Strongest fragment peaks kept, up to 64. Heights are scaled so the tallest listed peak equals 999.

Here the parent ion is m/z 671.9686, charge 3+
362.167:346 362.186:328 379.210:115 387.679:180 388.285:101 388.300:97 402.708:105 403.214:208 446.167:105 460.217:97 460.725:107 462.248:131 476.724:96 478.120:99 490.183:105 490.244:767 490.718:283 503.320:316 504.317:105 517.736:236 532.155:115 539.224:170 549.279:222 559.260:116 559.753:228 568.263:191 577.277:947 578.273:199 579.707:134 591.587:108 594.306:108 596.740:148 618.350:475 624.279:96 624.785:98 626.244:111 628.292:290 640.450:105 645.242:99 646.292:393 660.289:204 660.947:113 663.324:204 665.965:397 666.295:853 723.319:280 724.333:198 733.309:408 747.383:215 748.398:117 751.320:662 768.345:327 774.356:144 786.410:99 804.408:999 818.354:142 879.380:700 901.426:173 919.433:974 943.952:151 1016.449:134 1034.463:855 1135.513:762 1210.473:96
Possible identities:
  [-17.0265]-QLHQSC[+71.0371]QTDDGEDDLKK	confident
Elemental formula: C81H128N24O34S
Theoretical neutral mass: 2012.8745 Da
Precursor error: +4.7 ppm
Share of listed intensity explained: 71%
Bonds covered: 12 of 16
Protein match: COP9 signalosome complex subunit 2 (COPS2, P61201)
Location: 174-190
Organism: Homo sapiens
Observed mass: 2012.884 Da
Interpreted peaks:
- 388.285: y3
- 503.320: y4
- 618.350: y5
- 747.383: y6
- 804.408: y7
- 402.708: y7++
- 919.433: y8
- 460.217: y8++
- 1034.463: y9
- 517.736: y9++
- 1135.513: y10
- 568.263: y10++
- 362.186: b3
- 490.244: b4
- 577.277: b5
- 751.320: b6
- 879.380: b7
- 490.718: b8++
- 1210.473: b10
- 786.410: y7-H2O
- 901.426: y8-H2O
- 1016.449: y9-H2O
- 559.753: y10-NH3++
- 818.354: y14-NH3++
- 559.260: b5-H2O
- 733.309: b6-H2O
- 539.224: b9-H2O++
- 596.740: b10-H2O++
- 462.248: a4
- 549.279: a5
- 665.965: p-H2O+++
- 666.295: p-NH3+++
- 379.210: int(LHQ)

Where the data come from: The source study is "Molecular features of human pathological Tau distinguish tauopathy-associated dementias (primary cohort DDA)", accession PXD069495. Biological source: Homo sapiens. The sample: material: cerebral cortex; clinical group: Alzheimer disease; extract: sarkosyl-insoluble fraction. For digestion, trypsin was used. Instrument of acquisition: timsTOF Pro.